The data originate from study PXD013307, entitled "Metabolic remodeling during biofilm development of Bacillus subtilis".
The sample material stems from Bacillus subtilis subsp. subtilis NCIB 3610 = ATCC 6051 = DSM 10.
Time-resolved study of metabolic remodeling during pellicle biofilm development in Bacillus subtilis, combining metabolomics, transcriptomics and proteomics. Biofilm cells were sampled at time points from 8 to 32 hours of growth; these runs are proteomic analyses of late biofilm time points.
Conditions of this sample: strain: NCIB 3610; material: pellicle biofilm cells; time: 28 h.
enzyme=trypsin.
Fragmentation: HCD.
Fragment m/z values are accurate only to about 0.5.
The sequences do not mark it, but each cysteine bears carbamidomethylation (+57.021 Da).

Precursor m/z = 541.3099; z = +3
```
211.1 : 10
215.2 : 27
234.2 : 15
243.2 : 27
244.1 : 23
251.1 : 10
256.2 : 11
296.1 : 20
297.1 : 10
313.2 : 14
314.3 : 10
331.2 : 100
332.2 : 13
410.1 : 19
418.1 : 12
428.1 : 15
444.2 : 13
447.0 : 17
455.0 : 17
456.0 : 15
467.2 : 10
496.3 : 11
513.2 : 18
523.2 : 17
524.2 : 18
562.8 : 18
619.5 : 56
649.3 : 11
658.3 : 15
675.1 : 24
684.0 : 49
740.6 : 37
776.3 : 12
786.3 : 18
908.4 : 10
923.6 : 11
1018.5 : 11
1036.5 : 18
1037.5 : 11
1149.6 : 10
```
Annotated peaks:
y2: 234.2
y3: 331.2
y4: 444.2
y6: 658.3
y8: 908.4
y8 2+: 455.0
y10 2+: 562.8
y11 2+: 619.5
y12 2+: 684.0
y13 2+: 740.6
y14 2+: 776.3
b3: 256.2
y3-H2O: 313.2
y12-H2O 2+: 675.1
Plausible peptides:
- AALELSEHITLIPSK | near certain
Modified residues: none
Error: -0.5 ppm
Protein's organism: Bacillus subtilis